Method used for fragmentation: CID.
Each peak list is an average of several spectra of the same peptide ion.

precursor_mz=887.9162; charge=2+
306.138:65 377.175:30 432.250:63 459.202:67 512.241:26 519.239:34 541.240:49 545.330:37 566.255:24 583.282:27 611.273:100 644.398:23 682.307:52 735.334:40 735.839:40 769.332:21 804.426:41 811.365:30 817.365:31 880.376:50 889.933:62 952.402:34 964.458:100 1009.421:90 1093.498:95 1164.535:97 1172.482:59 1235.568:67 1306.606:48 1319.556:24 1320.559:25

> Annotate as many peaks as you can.
b_3 306.138, int(YAAA) 377.175, y_4 432.250, y_5 545.330, a_6 583.282, b_6 611.273, y_6 644.398, b_7 682.307, y_13++ 735.334, y_13++ M+1 735.839, y_7 804.426, y_8 964.458, y_9 1093.498, y_10 1164.535, y_11 1235.568, y_12 1306.606

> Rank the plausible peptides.
  AAYYAAAEC(cam)C(cam)VLSAVR (prob. 99%)

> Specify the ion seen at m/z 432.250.
The ion at m/z 432.250 is y_4, corresponding to the last 4 residues (SAVR), charge 1+.

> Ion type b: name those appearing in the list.
b3, b6 and b7.

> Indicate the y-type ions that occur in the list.
y4, y5, y6, y7, y8, y9, y10, y11, y12 and y13.